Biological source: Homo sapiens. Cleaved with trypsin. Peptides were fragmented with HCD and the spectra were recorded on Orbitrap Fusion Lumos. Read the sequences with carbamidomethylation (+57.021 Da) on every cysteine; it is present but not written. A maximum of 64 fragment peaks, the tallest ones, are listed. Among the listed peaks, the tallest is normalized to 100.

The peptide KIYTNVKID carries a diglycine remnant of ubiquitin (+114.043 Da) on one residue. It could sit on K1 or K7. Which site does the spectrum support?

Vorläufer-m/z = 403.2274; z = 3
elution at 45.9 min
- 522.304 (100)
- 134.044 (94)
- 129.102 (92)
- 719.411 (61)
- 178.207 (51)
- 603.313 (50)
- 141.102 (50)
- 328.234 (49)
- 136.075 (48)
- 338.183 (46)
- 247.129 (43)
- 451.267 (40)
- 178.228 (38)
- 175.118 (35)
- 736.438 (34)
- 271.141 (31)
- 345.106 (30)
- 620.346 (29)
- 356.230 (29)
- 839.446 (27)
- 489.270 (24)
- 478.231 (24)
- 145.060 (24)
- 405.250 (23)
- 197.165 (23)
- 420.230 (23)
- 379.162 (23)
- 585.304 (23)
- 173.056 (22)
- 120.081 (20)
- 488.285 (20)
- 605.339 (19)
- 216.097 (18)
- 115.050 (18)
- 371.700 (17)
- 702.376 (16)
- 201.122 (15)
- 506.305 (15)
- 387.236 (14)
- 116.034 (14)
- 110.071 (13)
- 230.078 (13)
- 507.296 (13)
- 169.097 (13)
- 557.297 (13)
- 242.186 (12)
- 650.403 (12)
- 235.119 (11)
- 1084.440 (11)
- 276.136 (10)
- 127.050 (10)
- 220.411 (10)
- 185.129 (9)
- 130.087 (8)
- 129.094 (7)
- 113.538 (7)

The answer is K7, corresponding to KIYTNVK[+114.0429]ID. Compatible with b3 at 405.250, y3 at 489.270 and b6 at 719.411: K7. Not compatible: K1.

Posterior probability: 0.99
Annotated peaks:
m/z 134.044: y1
m/z 247.129: y2
m/z 489.270: y3
m/z 702.376: y5
m/z 242.186: b2
m/z 405.250: b3
m/z 506.305: b4
m/z 620.346: b5
m/z 719.411: b6
m/z 116.034: y1-H2O
m/z 387.236: b3-H2O
m/z 488.285: b4-H2O
m/z 603.313: b5-NH3
m/z 379.162: YTN internal
m/z 478.231: YTNV internal
m/z 136.075: Y immonium